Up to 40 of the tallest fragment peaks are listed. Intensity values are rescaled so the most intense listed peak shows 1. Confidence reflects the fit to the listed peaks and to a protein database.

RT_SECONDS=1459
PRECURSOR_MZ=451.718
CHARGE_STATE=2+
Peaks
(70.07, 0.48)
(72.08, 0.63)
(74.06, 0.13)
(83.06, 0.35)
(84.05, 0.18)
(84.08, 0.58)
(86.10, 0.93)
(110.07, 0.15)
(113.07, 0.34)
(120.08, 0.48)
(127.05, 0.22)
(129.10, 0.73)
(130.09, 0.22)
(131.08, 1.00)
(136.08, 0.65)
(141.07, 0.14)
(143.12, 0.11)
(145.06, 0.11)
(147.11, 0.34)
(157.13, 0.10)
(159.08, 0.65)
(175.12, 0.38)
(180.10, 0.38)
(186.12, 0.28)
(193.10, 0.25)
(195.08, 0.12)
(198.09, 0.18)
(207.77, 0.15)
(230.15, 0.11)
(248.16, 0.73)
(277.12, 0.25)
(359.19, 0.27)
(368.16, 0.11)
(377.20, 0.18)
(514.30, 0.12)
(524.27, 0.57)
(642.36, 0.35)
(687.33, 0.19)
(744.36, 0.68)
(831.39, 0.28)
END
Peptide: ASGYFETK
Chance of being right: 0.99
Mods: none; Formula: C41H59N9O14; Monoisotopic mass: 901.4181 Da; Order not shown by the fragments: none
Annotated peaks: 74.06 (imm(T)), 84.05 (imm(E-H2O)), 84.08 (imm(K-NH3)), 120.08 (imm(F)), 127.05 (internal-SG-H2O), 129.10 (y1-H2O), 130.09 (y1-NH3), 131.08 (a2), 136.08 (imm(Y)), 141.07 (b2-H2O), 145.06 (internal-SG), 147.11 (y1), 159.08 (b2), 198.09 (b3-H2O), 230.15 (y2-H2O), 248.16 (y2), 277.12 (internal-FE), 359.19 (y3-H2O), 377.20 (y3), 524.27 (y4), 687.33 (y5), 744.36 (y6), 831.39 (y7)

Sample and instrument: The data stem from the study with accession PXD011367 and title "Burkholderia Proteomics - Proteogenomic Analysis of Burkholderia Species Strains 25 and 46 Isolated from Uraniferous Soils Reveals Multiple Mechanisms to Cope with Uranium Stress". Biological source: Burkholderia sp. H5.7(2011). The sample: strain: SRS-46; genome: SAMN08567954; material: cells; treatment: untreated (no uranium); dose: 0 µM uranium; time: 1 day; medium: 4 M medium with 0.04% yeast extract. Peptides were generated by digestion with trypsin. Instrument used: Q Exactive.